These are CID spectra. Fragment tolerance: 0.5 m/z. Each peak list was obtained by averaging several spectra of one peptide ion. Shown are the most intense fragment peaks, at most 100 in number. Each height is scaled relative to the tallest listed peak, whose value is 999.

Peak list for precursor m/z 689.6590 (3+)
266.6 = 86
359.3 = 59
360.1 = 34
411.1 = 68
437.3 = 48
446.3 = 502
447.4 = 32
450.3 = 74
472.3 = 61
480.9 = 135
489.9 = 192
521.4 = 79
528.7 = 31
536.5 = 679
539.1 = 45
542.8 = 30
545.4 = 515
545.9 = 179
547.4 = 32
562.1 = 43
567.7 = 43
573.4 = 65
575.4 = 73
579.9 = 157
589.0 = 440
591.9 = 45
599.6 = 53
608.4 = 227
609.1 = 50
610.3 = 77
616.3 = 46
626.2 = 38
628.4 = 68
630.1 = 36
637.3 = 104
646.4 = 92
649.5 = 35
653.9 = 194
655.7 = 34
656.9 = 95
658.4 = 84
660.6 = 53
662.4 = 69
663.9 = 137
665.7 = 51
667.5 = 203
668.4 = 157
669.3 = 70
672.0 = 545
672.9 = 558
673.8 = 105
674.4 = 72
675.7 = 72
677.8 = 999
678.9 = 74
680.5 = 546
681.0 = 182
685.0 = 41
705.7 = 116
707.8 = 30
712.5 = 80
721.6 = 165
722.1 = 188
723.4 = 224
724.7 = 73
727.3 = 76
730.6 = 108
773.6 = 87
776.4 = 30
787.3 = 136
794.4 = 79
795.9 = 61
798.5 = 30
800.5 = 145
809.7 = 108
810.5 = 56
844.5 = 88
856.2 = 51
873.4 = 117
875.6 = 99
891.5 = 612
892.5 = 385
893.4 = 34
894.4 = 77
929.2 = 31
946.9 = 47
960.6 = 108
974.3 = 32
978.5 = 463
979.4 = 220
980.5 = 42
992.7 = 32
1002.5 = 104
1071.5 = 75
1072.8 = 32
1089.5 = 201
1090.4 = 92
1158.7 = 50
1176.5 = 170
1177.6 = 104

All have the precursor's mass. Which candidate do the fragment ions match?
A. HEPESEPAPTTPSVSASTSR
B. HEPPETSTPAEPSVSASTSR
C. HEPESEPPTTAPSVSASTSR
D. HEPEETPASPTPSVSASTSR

D; HEPEETPASPTPSVSASTSR.

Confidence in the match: 0.99
Peak labels: 446.3: b8 2+ or y9 2+, 450.3: y4, 489.9: b9 2+, 521.4: y5, 536.5: y11-H2O 2+, 545.4: y11 2+, 579.9: b11-H2O 2+ or y12-H2O 2+, 589.0: y12 2+ or b11 2+, 608.4: y6, 637.3: b12 2+, 672.0: b13-H2O 2+, 672.9: y14 2+, 681.0: b13 2+, 721.6: b14-H2O 2+, 723.4: b6 or y15 2+, 730.6: b14 2+, 776.4: y8-H2O, 794.4: y8, 800.5: b16-H2O 2+, 809.7: b16 2+, 873.4: b8-H2O or y9-H2O, 891.5: y9 or b8, 978.5: b9, 979.4: b9 isotope, 992.7: y10, 1089.5: y11, 1090.4: y11 isotope, 1176.5: b11 or y12